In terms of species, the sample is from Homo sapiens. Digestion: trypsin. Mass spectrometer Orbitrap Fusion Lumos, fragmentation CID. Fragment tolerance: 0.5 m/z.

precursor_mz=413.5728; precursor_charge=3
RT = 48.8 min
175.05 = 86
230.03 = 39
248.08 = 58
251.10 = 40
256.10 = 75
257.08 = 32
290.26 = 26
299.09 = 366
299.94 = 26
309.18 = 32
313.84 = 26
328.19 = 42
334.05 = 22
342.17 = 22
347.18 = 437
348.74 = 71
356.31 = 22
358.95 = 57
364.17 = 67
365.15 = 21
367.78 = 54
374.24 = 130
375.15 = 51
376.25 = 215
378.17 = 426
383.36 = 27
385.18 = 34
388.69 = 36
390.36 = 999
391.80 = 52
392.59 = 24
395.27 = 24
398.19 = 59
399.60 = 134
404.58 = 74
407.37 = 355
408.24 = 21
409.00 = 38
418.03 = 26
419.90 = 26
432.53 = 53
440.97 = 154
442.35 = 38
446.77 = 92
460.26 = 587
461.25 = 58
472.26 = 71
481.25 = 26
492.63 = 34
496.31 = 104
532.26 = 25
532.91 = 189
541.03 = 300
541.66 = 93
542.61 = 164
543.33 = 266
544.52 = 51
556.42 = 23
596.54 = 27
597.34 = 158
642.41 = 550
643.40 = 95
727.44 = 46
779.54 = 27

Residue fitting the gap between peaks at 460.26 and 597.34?
A gap of 137.08 fits histidine (H), residue mass 137.06.

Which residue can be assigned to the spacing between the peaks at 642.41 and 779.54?
A gap of 137.13 fits histidine (H), residue mass 137.06.

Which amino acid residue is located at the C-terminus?
Arginine, symbol R.

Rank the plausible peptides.
(+229.16)-EIAVHIGDR
Certainty: 99%
Next best: n/a

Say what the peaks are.
b5^2: 390.36
y4: 460.26
b4: 642.41
y3: 347.18
y5^2: 299.09
b3: 543.33
b8^2: 532.91
y5: 597.34
y8^2: 440.97
b4 M+1: 643.40
b6^2: 446.77
y1: 175.05
y6^2: 348.74
b2: 472.26
y4 M+1: 461.25
b3 M+1: 544.52
b5: 779.54

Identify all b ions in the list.
b2, b3, b4, b5, b6 and b8.